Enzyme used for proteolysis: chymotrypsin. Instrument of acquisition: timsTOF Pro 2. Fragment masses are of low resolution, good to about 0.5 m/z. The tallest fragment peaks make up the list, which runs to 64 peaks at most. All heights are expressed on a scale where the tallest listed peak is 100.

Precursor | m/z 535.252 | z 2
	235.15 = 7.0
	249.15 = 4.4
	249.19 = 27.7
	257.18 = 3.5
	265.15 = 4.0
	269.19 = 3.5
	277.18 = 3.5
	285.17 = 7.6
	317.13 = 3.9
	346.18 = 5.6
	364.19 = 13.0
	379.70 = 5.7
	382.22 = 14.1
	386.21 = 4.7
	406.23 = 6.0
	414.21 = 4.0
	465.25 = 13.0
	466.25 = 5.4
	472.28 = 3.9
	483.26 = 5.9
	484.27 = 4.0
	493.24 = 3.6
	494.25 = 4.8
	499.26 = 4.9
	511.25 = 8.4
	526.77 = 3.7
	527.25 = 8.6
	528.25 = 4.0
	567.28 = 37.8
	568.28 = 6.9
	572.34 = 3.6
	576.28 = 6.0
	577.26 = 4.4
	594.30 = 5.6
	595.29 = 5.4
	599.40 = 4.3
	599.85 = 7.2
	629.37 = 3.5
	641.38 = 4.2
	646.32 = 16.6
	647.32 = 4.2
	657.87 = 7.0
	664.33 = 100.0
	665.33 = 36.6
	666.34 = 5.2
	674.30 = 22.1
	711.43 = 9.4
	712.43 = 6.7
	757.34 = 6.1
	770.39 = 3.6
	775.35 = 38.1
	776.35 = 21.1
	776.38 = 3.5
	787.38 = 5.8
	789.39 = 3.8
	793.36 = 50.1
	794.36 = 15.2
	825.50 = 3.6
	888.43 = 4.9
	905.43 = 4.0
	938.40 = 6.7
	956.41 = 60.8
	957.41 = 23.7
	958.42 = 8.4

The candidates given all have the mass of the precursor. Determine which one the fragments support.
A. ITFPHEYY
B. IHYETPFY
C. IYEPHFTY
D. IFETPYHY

Answer C: IYEPHFTY. Number of matched b and y ions: 2 for A, 4 for B, 8 for C and 2 for D.

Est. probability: 99%
Fragment ions: 664.33 (y5), 956.41 (y7), 793.36 (y6), 567.28 (y4), 665.33 (y5 isotope), 249.19 (a2), 957.41 (y7 isotope), 646.32 (y5-H2O), 794.36 (y6 isotope), 568.28 (y4 isotope), 938.40 (y7-H2O), 406.23 (b3), 787.38 (b6), 888.43 (b7), 647.32 (y5-H2O isotope), 265.15 (y2-H2O), 277.18 (b2)